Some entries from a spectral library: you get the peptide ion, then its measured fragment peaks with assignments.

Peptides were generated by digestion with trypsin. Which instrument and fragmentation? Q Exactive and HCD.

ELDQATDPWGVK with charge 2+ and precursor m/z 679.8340
[96.774, 11]
[97.050, 4]
[101.071, 9] "immonium Q"
[102.055, 6] "a1"
[116.071, 5]
[120.081, 5]
[129.066, 7]
[129.102, 9] "y1-18"
[130.086, 9] "y1-17"
[133.061, 18]
[141.066, 3]
[143.118, 4]
[147.113, 22] "y1"
[175.119, 4]
[187.144, 10]
[197.128, 27]
[200.103, 3] "int(QA)"
[215.139, 78] "a2"
[225.123, 25] "b2-18"
[226.082, 5]
[229.118, 4] "int(LD)"
[243.134, 17] "b2"
[244.093, 40] "int(DQ)"
[246.180, 5] "y2"
[294.180, 4]
[303.203, 23] "y3"
[312.155, 3]
[315.129, 5] "int(DQA)"
[340.150, 33] "b3-18"
[357.176, 20] "int(LDQ)"
[358.162, 4] "b3"
[375.186, 6]
[381.140, 3]
[412.232, 3]
[416.218, 7]
[440.223, 11]
[468.209, 19] "b4-18"
[469.202, 4]
[489.282, 5] "y4"
[492.250, 8] "y9-18^2"
[494.224, 3]
[511.732, 4]
[532.246, 3]
[539.246, 11] "b5-18"
[540.243, 5]
[541.251, 5]
[550.257, 4] "y10-17^2"
[557.252, 7] "b5"
[586.334, 100] "y5"
[623.784, 8]
[656.300, 4]
[701.359, 25] "y6"
[706.849, 4]
[802.408, 64] "y7"
[855.430, 4] "y8-18"
[873.445, 66] "y8"
[919.423, 3]
[984.478, 15] "y9-17"
[986.508, 3]
[1001.504, 13] "y9"
[1116.532, 35] "y10"
[1123.547, 3]
[1144.583, 6]
[1149.510, 4]
Estimated probability: 99%